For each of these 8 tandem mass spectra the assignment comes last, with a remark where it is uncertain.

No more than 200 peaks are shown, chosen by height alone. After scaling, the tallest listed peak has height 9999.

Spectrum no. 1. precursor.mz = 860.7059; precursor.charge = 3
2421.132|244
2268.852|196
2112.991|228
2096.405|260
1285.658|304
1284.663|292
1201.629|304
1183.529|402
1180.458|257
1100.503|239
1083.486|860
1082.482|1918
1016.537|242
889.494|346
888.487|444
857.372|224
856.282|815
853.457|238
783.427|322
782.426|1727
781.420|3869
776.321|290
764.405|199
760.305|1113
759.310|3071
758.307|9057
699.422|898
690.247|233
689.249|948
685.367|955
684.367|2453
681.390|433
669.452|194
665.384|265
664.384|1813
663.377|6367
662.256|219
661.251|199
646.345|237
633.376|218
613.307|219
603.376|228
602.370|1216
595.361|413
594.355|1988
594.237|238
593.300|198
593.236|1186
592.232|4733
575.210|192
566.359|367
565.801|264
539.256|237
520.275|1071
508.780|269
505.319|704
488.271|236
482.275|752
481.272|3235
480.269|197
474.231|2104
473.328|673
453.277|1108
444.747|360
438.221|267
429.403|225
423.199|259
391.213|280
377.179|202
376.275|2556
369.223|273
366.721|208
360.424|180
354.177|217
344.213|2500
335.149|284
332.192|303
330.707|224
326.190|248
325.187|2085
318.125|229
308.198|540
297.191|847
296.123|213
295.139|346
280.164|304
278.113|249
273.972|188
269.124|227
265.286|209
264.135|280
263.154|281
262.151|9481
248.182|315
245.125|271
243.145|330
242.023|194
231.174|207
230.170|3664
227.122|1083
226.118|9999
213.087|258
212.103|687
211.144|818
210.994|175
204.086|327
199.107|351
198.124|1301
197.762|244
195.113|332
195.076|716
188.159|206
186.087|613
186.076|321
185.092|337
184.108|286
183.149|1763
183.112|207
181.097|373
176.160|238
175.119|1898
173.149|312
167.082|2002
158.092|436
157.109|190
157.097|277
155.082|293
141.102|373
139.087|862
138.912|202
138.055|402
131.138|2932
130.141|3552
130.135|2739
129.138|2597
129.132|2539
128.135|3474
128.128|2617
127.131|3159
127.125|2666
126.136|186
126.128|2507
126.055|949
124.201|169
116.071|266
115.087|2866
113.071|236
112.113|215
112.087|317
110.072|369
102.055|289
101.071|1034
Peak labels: y1 +R = 175.119, y2 +C(cam) = 335.149, y4 +PC(cam) = 592.232, y6 +PS(ph) = 856.282, y9 +PQV = 1180.458, b1 +(tmt)-N = 344.213, b2 +H = 481.272, b3 +L = 594.355, y1-H2O = 157.109, y1-NH3 = 158.092, y2-NH3 = 318.125, y4-NH3 = 575.210, y5-H3PO4 = 661.251, y6-H3PO4 = 758.307, y7-H3PO4 = 857.372, y9-H3PO4 = 1082.482, y10-H3PO4 = 1183.529, b4-H3PO4 = 663.377, b4-H3PO4++ = 332.192, b6-H3PO4 = 888.487, b6-H3PO4++ = 444.747, b7-H3PO4 = 1016.537, b7-H3PO4++ = 508.780, b9-H3PO4++ = 565.801, b10-H3PO4 = 1201.629, a2 = 453.277, a3 = 566.359, int GGA = 186.087, int PQV = 325.187, int PQQ = 354.177, int PQQGGA = 539.256, immonium Q = 101.071, immonium H = 110.072, immonium R-NH3 = 112.087, intact tag = 230.170, reporter ion = 126.128, reporter ion = 126.136, reporter ion = 127.125, reporter ion = 127.131, reporter ion = 128.128, reporter ion = 128.135, reporter ion = 129.132, reporter ion = 129.138, reporter ion = 130.135, reporter ion = 130.141, reporter ion = 131.138, intact tag M+1 = 231.174, int PQV M+1 = 326.190, b2 M+1 = 482.275, y4 M+1 = 593.236, y4 M+2 = 594.237, b3 M+1 = 595.361, b4-H3PO4 M+1 = 664.384, b4-H3PO4 M+2 = 665.384, y6-H3PO4 M+1 = 759.310, y6-H3PO4 M+2 = 760.305, b6-H3PO4 M+1 = 889.494, y9-H3PO4 M+1 = 1083.486
Matches:
1. (tmt)-NHLS(ph)PQQGGATPQVPS(ph)PC(cam)C(cam)R (confident, 99%)

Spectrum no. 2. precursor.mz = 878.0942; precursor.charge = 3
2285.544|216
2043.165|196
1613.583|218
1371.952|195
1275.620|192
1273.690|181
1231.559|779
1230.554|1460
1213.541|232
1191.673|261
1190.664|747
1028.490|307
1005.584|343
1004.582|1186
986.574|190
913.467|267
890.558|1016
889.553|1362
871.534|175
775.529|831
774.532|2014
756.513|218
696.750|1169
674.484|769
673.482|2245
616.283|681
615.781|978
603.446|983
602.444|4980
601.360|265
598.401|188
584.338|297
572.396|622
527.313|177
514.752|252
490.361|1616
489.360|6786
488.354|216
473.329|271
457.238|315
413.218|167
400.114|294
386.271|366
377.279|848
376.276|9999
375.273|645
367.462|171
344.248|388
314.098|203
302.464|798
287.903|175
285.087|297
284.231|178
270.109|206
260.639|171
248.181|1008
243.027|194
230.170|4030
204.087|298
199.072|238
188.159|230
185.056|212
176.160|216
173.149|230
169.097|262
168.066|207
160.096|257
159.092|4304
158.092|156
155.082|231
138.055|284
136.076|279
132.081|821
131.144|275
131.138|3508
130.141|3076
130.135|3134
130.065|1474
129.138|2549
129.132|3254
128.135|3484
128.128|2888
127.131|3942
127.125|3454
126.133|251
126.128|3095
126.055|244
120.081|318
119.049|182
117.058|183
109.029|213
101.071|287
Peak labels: nothing assigned
Matches: unassigned

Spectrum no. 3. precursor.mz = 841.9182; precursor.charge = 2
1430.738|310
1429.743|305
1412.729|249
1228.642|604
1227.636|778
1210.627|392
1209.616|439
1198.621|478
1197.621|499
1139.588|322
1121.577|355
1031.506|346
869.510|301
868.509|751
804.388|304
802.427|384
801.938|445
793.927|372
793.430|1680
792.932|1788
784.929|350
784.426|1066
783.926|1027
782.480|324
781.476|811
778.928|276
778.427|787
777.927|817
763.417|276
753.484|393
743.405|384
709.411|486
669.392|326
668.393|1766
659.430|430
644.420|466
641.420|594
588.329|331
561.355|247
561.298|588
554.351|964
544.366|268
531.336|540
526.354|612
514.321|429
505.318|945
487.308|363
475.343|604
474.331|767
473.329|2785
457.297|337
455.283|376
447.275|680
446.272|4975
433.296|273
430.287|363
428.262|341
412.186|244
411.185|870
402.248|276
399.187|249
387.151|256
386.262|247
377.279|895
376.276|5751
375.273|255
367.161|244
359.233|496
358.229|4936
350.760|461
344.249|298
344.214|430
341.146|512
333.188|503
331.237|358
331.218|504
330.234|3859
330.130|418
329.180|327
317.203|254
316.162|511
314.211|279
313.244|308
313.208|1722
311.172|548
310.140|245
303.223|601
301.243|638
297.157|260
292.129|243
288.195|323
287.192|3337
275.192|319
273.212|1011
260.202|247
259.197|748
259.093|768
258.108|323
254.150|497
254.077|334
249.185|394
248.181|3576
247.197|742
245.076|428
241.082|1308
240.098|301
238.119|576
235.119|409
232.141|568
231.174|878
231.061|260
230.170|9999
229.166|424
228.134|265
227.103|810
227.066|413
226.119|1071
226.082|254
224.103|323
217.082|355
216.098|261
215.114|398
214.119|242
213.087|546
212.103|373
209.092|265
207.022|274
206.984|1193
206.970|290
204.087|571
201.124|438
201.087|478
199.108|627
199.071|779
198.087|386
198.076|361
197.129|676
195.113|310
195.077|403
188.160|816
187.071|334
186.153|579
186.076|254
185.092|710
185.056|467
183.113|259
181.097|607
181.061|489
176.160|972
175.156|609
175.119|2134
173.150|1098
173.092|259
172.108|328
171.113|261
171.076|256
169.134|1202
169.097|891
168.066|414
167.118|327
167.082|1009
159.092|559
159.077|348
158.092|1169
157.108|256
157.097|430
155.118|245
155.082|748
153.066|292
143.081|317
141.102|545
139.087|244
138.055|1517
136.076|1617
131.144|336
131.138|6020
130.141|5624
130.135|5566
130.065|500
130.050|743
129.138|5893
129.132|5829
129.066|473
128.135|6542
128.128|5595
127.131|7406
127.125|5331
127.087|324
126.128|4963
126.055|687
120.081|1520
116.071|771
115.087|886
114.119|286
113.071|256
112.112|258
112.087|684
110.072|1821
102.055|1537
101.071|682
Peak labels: y1 +R = 175.119, y2 +G = 232.141, y3 +T = 333.188, y4 +L = 446.272, y5 +D = 561.298, b1 +(tmt)-G = 287.192, b2 +A = 358.229, b3 +P = 455.283, b4 +V = 554.351, b5 +N = 668.393, b6 +I = 781.476, b7 +S = 868.509, y1-H2O = 157.108, y1-NH3 = 158.092, y2-NH3 = 215.114, y3-NH3 = 316.162, y4-H2O = 428.262, y8-H3PO4 = 804.388, y10-H3PO4 = 1031.506, y12-H3PO4 = 1227.636, b10-H3PO4 = 1139.588, a1 = 259.197, a2 = 330.234, a4 = 526.354, a6 = 753.484, parent-H3PO4++ = 792.932, int PVN = 311.172, immonium R-NH3 = 112.087, intact tag = 230.170, reporter ion = 126.128, reporter ion = 127.125, reporter ion = 127.131, reporter ion = 128.128, reporter ion = 128.135, reporter ion = 129.132, reporter ion = 129.138, reporter ion = 130.135, reporter ion = 130.141, reporter ion = 131.138, reporter ion = 131.144, intact tag M+1 = 231.174, a1 M+1 = 260.202, b1 M+1 = 288.195, a2 M+1 = 331.237, b2 M+1 = 359.233, y4 M+1 = 447.275, b5 M+1 = 669.392, b6 M+1 = 782.480, parent-H3PO4++ M+1 = 793.430, parent-H3PO4++ M+2 = 793.927, b7 M+1 = 869.510, y12-H3PO4 M+1 = 1228.642
Matches:
1. (tmt)-GAPVNISS(ph)SDLTGR (tentative, 50%)
2. (tmt)-GAPVNISSS(ph)DLTGR (doubtful, 35%)
3. (tmt)-GAPVNIS(ph)SSDLTGR (doubtful, 15%)
Positional isomers that this scan does not fully resolve.

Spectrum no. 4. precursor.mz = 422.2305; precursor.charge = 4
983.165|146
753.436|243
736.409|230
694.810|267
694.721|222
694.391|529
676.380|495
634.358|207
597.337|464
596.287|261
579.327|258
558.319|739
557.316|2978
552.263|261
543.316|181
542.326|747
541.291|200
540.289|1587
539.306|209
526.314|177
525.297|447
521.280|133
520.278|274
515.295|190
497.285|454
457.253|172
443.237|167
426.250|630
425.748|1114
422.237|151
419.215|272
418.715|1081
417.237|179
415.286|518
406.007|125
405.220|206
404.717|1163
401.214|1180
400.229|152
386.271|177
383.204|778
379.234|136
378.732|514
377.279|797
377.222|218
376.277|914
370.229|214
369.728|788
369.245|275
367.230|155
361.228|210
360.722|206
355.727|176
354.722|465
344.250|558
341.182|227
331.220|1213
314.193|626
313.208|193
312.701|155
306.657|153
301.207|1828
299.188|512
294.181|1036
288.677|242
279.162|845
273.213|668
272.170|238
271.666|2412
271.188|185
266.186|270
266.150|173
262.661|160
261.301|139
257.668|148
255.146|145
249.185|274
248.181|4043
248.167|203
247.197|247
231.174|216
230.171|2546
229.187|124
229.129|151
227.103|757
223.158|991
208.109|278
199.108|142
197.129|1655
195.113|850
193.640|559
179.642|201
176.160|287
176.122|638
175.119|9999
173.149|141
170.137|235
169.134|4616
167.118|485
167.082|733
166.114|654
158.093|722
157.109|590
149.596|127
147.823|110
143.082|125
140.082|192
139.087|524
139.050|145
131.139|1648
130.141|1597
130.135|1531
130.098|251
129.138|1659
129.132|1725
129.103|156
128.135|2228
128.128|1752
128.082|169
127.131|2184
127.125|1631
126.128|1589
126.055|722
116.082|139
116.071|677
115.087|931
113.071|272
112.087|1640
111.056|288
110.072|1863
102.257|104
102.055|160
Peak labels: y1 +R = 175.119, y2 +R = 331.220, y2++ = 166.114, y4 +PE = 557.316, y4++ = 279.162, y6 +PV = 753.436, y6++ = 377.222, y7++ +P = 425.748, b1 +(tmt)-R = 386.271, b1++ = 193.640, b5++ = 418.715, y1-H2O = 157.109, y1-NH3 = 158.093, y2-H2O = 313.208, y2-NH3 = 314.193, y3-NH3 = 443.237, y4-H2O = 539.306, y4-NH3 = 540.289, y6-NH3 = 736.409, y7-NH3++ = 417.237, y9-NH3++ = 515.295, b3-H3PO4 = 542.326, b3-H3PO4++ = 271.666, b5-H3PO4++ = 369.728, parent++++ = 422.237, int PVP = 294.181, int PER = 383.204, int PPVPE = 520.278, int PVPER = 579.327, int PPVPER = 676.380, immonium E = 102.055, immonium R-NH3 = 112.087, intact tag = 230.171, reporter ion = 126.128, reporter ion = 127.125, reporter ion = 127.131, reporter ion = 128.128, reporter ion = 128.135, reporter ion = 129.132, reporter ion = 129.138, reporter ion = 130.135, reporter ion = 130.141, reporter ion = 131.139, y1 M+1 = 176.122, intact tag M+1 = 231.174, b3-H3PO4++ M+1 = 272.170, b5-H3PO4++ M+1 = 370.229, b5++ M+1 = 419.215, y7++ M+1 = 426.250, int PPVPE M+1 = 521.280, y4-NH3 M+1 = 541.291, y4 M+1 = 558.319
Matches:
1. (tmt)-RSS(ph)PVPPVPERR (leaning, 75%)
2. (tmt)-RS(ph)SPVPPVPERR (doubtful, 25%)
Positional isomers that this scan does not fully resolve.

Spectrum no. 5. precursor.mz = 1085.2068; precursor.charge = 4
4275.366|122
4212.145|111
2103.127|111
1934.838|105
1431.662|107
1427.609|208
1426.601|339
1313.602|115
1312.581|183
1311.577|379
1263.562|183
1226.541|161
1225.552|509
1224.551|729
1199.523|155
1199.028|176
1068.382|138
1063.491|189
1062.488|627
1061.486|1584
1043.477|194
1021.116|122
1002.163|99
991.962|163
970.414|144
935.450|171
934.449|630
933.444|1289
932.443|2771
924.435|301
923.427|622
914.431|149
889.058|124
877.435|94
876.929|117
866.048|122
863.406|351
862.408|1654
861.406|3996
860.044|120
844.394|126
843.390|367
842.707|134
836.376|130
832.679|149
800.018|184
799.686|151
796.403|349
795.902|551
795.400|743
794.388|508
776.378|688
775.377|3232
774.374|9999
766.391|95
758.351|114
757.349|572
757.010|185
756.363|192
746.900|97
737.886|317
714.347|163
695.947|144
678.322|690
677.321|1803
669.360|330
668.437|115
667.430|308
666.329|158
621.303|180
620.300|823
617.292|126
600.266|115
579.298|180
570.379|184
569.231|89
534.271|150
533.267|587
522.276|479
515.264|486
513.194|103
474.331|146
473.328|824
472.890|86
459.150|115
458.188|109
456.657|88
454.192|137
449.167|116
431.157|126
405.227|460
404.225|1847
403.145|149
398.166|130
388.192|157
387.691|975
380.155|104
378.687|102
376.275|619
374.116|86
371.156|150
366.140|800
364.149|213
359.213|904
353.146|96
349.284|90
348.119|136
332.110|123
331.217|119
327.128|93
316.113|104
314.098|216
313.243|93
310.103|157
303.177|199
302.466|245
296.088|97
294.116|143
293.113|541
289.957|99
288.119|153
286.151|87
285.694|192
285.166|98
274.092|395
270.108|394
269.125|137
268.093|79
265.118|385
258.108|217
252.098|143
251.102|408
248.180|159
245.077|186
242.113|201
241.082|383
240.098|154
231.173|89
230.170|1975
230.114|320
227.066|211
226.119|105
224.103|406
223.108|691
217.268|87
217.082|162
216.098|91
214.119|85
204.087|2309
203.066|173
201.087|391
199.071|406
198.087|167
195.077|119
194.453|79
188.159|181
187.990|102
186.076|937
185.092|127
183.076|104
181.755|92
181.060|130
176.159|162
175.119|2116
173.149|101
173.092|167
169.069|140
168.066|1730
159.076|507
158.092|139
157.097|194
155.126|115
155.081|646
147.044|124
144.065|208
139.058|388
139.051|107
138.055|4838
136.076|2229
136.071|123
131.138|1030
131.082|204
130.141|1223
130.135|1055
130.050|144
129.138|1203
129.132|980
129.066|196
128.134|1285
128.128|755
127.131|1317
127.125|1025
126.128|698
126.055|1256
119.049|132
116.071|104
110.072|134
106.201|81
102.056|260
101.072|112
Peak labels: nothing assigned
Matches: no confident match

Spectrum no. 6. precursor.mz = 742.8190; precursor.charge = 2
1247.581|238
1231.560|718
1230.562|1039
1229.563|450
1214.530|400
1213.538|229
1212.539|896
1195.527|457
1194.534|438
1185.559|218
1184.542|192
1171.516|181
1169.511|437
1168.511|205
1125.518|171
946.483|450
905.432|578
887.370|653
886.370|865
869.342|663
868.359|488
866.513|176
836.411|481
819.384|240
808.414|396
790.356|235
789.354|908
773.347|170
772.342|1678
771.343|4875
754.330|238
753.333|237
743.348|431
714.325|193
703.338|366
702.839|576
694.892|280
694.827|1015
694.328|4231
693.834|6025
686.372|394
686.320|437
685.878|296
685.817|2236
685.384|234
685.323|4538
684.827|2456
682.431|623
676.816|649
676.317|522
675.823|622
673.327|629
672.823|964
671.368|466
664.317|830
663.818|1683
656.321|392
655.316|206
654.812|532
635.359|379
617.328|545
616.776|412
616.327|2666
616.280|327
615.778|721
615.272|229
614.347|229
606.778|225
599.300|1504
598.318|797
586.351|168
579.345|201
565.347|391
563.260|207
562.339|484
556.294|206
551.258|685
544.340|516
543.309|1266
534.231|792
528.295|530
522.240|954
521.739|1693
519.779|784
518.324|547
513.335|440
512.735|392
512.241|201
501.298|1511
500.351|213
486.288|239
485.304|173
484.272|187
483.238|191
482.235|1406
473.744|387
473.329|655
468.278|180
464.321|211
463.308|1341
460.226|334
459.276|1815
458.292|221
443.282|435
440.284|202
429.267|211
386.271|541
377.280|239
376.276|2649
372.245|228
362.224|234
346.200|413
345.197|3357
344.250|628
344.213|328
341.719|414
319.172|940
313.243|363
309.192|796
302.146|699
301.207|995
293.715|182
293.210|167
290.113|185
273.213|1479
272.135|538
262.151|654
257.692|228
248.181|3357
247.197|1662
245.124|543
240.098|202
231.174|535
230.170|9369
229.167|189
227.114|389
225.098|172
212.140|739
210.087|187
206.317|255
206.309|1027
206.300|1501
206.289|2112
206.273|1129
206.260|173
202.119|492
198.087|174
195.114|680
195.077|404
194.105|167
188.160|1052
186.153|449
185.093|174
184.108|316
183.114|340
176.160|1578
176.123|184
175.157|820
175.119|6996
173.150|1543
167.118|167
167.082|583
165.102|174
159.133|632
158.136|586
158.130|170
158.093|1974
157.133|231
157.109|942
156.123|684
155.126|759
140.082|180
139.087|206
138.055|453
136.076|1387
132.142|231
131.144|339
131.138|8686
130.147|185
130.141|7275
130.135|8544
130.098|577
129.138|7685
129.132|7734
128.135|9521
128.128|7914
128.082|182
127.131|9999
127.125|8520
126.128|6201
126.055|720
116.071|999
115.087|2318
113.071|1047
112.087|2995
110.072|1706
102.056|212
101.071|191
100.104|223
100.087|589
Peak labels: y1 +R = 175.119, y2 +S = 262.151, y3 +G = 319.172, y4 +Y = 482.235, b1 +(tmt)-D = 345.197, b2 +R = 501.298, b3 +D = 616.327, b5 +GY = 836.411, y1-H2O = 157.109, y1-NH3 = 158.093, y2-NH3 = 245.124, y3-NH3 = 302.146, y5-H3PO4 = 551.258, y6-H3PO4 = 714.325, y7-H3PO4 = 771.343, y8-H3PO4 = 886.370, y9-H3PO4++ = 521.739, b2-NH3 = 484.272, b3-H2O = 598.318, b3-NH3 = 599.300, b4-NH3 = 656.321, b5-NH3 = 819.384, b6-H3PO4 = 905.432, b8-H3PO4 = 1125.518, b8-H3PO4++ = 563.260, b9-H3PO4 = 1212.539, b9-H3PO4++ = 606.778, a5 = 808.414, parent-H3PO4++ = 693.834, immonium R-NH3 = 112.087, immonium Y = 136.076, intact tag = 230.170, reporter ion = 126.128, reporter ion = 127.125, reporter ion = 127.131, reporter ion = 128.128, reporter ion = 128.135, reporter ion = 129.132, reporter ion = 129.138, reporter ion = 130.135, reporter ion = 130.141, reporter ion = 130.147, reporter ion = 131.138, reporter ion = 131.144, reporter ion M+1 = 132.142, y1 M+1 = 176.123, intact tag M+1 = 231.174, b1 M+1 = 346.200, y4 M+1 = 483.238, y9-H3PO4++ M+1 = 522.240, b3 M+1 = 617.328, parent-H3PO4++ M+1 = 694.328, parent-H3PO4++ M+2 = 694.827, y7-H3PO4 M+1 = 772.342, y7-H3PO4 M+2 = 773.347, y8-H3PO4 M+1 = 887.370, b9-H3PO4 M+1 = 1213.538
Matches:
1. (tmt)-DRDGYS(ph)YGSR (confident, 99%)

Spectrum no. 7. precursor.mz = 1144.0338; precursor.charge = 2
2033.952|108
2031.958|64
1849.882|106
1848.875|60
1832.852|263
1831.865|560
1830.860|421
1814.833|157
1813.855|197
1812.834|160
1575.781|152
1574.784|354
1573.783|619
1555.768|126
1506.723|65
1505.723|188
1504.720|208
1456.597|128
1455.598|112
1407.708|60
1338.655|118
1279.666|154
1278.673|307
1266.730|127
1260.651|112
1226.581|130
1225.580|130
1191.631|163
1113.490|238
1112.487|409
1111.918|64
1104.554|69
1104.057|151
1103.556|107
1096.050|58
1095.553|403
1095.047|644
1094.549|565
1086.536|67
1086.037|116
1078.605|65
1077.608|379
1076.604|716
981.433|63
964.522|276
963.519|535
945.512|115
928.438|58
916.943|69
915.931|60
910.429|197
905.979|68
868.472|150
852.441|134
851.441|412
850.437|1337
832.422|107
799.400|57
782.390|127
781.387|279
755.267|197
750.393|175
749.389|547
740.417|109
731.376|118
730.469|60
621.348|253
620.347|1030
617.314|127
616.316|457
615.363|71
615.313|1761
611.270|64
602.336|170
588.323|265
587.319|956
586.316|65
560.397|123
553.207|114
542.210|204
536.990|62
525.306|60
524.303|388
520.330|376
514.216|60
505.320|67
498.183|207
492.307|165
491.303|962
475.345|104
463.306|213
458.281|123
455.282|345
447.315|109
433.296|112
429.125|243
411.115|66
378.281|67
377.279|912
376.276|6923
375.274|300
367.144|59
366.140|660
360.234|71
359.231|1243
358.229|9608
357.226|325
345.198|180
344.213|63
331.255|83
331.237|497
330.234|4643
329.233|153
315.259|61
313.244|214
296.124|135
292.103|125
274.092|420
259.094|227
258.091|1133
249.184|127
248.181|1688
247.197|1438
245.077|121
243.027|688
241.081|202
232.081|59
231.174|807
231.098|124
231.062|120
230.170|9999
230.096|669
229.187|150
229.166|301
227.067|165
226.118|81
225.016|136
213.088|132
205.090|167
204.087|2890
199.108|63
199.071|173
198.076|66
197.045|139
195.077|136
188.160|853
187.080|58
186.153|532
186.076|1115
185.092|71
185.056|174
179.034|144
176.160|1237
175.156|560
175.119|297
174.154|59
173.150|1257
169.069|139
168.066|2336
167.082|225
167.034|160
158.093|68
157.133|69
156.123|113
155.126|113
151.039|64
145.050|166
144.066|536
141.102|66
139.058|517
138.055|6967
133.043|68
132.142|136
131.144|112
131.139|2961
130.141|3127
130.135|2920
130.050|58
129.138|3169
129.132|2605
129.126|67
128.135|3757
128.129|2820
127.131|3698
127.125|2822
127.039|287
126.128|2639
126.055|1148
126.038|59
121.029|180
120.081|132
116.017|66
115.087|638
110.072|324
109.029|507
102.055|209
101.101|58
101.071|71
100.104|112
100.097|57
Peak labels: y1 +K(tmt) = 376.276, y2 +D = 491.303, y3 +E = 620.347, y4 +E = 749.389, y5 +T = 850.437, y6 +I = 963.519, y7 +I = 1076.604, y8 +D = 1191.631, y9 +S = 1278.673, y10 +E = 1407.708, b1 +(tmt)-Q = 358.229, b2 +P = 455.282, b3 +C(cam) = 615.313, y3-H2O = 602.336, y4-H2O = 731.376, y5-H2O = 832.422, y6-H2O = 945.512, y9-H2O = 1260.651, y12-H3PO4 = 1573.783, y14-H3PO4 = 1830.860, y14-H3PO4++ = 915.931, b5-H3PO4 = 781.387, b6-H3PO4 = 910.429, b8-H3PO4 = 1112.487, b9-H3PO4 = 1225.580, b10-H3PO4 = 1338.655, b14-H3PO4 = 1812.834, a1 = 330.234, a3 = 587.319, parent-H3PO4++ = 1094.549, int TE-H2O = 213.088, int ED-H2O = 227.067, int PC(cam)-CO = 230.096, int TE = 231.098, int EE-H2O = 241.081, int ED = 245.077, int PC(cam) = 258.091, int EE = 259.094, immonium Q = 101.071, immonium E = 102.055, immonium C(cam) = 133.043, intact tag = 230.170, reporter ion = 126.128, reporter ion = 127.125, reporter ion = 127.131, reporter ion = 128.129, reporter ion = 128.135, reporter ion = 129.126, reporter ion = 129.132, reporter ion = 129.138, reporter ion = 130.135, reporter ion = 130.141, reporter ion = 131.139, reporter ion = 131.144, reporter ion M+1 = 132.142, intact tag M+1 = 231.174, a1 M+1 = 331.237, b1 M+1 = 359.231, b1 M+2 = 360.234, y1 M+1 = 377.279, y1 M+2 = 378.281, y2 M+1 = 492.307, a3 M+1 = 588.323, b3 M+1 = 616.316, b3 M+2 = 617.314, y3 M+1 = 621.348, y4 M+1 = 750.393, b5-H3PO4 M+1 = 782.390, y5 M+1 = 851.441, y5 M+2 = 852.441, y6 M+1 = 964.522, y7 M+1 = 1077.608, y7 M+2 = 1078.605, parent-H3PO4++ M+1 = 1095.047, parent-H3PO4++ M+2 = 1095.553, parent-H3PO4++ M+3 = 1096.050, b8-H3PO4 M+1 = 1113.490, b9-H3PO4 M+1 = 1226.581, y9 M+1 = 1279.666, y12-H3PO4 M+1 = 1574.784, y12-H3PO4 M+2 = 1575.781, b14-H3PO4 M+1 = 1813.855, b14-H3PO4 M+2 = 1814.833, y14-H3PO4 M+1 = 1831.865, y14-H3PO4 M+2 = 1832.852
Matches:
1. (tmt)-QPC(cam)PS(ph)ESDIITEEDK(tmt) picked at isotope +1 (leaning, 80%)
2. (tmt)-QPC(cam)PSES(ph)DIITEEDK(tmt) picked at isotope +1 (doubtful, 15%)
Positional isomers that this scan does not fully resolve.

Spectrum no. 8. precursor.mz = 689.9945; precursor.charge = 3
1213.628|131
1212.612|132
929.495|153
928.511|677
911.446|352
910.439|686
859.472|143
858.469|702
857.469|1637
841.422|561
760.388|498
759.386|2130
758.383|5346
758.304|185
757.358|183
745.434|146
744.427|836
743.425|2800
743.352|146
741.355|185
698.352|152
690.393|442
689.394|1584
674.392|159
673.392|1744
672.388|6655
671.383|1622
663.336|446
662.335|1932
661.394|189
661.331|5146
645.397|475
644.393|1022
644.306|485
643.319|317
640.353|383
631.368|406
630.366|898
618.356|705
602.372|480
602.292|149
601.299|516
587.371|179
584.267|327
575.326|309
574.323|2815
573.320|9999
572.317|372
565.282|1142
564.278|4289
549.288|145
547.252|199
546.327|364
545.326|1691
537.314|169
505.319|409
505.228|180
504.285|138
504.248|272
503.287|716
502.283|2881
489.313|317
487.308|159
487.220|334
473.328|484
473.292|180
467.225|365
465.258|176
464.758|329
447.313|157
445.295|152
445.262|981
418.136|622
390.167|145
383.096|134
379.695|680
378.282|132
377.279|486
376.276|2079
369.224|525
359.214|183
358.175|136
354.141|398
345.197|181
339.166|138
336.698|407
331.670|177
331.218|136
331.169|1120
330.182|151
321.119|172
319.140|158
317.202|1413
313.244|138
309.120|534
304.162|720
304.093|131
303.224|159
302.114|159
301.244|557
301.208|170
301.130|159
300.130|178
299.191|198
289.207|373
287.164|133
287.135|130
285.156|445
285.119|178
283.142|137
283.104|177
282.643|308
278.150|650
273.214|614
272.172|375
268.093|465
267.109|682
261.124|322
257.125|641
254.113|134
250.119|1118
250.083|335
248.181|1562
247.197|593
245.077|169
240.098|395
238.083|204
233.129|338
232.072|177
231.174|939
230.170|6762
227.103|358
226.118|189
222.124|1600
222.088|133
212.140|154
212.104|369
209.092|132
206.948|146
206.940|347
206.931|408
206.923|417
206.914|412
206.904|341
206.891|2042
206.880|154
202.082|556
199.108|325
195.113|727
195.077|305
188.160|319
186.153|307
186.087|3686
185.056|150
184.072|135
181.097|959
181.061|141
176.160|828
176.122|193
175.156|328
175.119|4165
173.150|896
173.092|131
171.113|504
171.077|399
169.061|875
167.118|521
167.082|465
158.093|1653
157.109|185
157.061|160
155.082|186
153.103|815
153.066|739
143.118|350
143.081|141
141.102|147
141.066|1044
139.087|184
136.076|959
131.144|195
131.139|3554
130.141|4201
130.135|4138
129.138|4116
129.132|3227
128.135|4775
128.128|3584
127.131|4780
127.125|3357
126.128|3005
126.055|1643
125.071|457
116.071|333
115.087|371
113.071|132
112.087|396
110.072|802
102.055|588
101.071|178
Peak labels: y1 +R = 175.119, y2 +E = 304.162, y3 +Y = 467.225, y4 +P = 564.278, y4++ = 282.643, y5 +P = 661.331, y5++ = 331.169, y6 +P = 758.383, y6++ = 379.695, b1 +(tmt)-S = 317.202, b2 +Q = 445.262, b3 +G = 502.283, b4 +A = 573.320, b5 +V = 672.388, b6 +A = 743.425, b7 +N = 857.469, b8 +A = 928.511, y1-H2O = 157.109, y1-NH3 = 158.093, y2-NH3 = 287.135, y4-NH3 = 547.252, y5-H2O = 643.319, y5-NH3 = 644.306, y6-NH3 = 741.355, y7-H3PO4 = 841.422, b11-H3PO4 = 1212.612, a1 = 289.207, a4 = 545.326, a5 = 644.393, int AV-CO = 143.118, int PP-CO = 167.118, int AV = 171.113, int NS-H2O = 184.072, int QG = 186.087, int PP = 195.113, int NS = 202.082, int PY-CO = 233.129, int QGA = 257.125, int PY = 261.124, int VAN = 285.156, int NAN = 300.130, int PPY = 358.175, int NST(ph) = 383.096, int PYE = 390.167, int PPYE = 487.220, int PPPYE = 584.267, immonium Q = 101.071, immonium E = 102.055, immonium R-NH3 = 112.087, immonium Y = 136.076, intact tag = 230.170, reporter ion = 126.128, reporter ion = 127.125, reporter ion = 127.131, reporter ion = 128.128, reporter ion = 128.135, reporter ion = 129.132, reporter ion = 129.138, reporter ion = 130.135, reporter ion = 130.141, reporter ion = 131.139, reporter ion = 131.144, y1 M+1 = 176.122, intact tag M+1 = 231.174, y4++ M+1 = 283.142, y5++ M+1 = 331.670, b3 M+1 = 503.287, b3 M+2 = 504.285, a4 M+1 = 546.327, y4 M+1 = 565.282, b4 M+1 = 574.323, b4 M+2 = 575.326, a5 M+1 = 645.397, y5 M+1 = 662.335, y5 M+2 = 663.336, b5 M+1 = 673.392, b5 M+2 = 674.392, b6 M+1 = 744.427, b6 M+2 = 745.434, y6 M+1 = 759.386, y6 M+2 = 760.388, b7 M+1 = 858.469, b7 M+2 = 859.472, b11-H3PO4 M+1 = 1213.628
Matches:
1. (tmt)-SQGAVANANST(ph)PPPYER (fairly confident, 85%)
2. (tmt)-SQGAVANANS(ph)TPPPYER (doubtful, 10%)
Positional isomers that this scan does not fully resolve.

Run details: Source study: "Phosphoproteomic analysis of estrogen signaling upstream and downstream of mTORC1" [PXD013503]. The sample material stems from Homo sapiens. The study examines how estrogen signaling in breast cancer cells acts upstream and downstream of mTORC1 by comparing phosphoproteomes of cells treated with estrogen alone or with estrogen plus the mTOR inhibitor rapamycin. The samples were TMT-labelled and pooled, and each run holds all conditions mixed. The instrument was Q Exactive.